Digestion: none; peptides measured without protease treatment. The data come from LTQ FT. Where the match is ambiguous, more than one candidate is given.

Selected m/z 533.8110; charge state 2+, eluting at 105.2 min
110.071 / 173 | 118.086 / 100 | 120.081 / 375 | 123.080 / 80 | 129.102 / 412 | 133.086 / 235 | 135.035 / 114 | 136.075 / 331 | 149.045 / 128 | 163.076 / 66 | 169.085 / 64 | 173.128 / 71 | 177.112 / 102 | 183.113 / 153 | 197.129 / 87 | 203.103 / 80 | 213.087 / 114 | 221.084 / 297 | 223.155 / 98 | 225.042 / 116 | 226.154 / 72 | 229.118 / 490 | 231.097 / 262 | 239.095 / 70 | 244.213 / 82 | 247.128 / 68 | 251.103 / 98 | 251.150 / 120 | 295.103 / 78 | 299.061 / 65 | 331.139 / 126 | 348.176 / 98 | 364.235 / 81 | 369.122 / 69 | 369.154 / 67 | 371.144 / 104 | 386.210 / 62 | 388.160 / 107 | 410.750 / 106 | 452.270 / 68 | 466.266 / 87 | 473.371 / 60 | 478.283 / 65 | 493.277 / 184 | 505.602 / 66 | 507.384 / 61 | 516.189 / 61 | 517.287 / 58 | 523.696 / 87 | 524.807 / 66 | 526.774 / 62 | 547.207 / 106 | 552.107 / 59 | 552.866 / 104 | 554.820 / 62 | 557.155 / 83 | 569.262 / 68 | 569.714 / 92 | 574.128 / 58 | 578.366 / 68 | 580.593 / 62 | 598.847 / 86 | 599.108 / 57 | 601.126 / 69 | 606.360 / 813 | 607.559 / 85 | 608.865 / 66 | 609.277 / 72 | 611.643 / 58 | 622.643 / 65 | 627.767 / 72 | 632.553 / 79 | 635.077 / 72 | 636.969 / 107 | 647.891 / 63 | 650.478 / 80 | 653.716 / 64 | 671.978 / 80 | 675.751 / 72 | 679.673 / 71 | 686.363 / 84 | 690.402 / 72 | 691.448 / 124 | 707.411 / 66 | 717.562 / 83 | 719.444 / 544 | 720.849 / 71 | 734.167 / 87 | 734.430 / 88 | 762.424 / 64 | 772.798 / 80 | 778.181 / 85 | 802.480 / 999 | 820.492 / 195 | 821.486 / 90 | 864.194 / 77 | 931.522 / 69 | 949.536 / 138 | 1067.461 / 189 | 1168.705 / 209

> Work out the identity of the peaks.
110.071 -> imm H, 118.086 -> y1+, 223.155 -> a2+, 229.118 -> y2-H2O+, 247.128 -> y2+, 251.150 -> b2+, 348.176 -> y3+, 364.235 -> b3+, 410.750 -> b7++, 466.266 -> b8-H2O++, 493.277 -> b4+, 524.807 -> p-H2O++, 578.366 -> a5+, 606.360 -> b5+, 691.448 -> a6+, 719.444 -> b6+, 802.480 -> b7-H2O+, 820.492 -> b7+, 931.522 -> b8-H2O+, 949.536 -> b8+

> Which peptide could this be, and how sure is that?
1. HILELLTEV [confident, 99%]

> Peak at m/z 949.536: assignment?
m/z: 949.536 | Ion: b8+ | Description: the first 8 residues (HILELLTE), charge 1+

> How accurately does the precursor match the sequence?
Calculated m/z: 533.8108; error: +0.4 ppm.

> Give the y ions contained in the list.
y1, y2 and y3.

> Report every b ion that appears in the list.
b2, b3, b4, b5, b6, b7 and b8.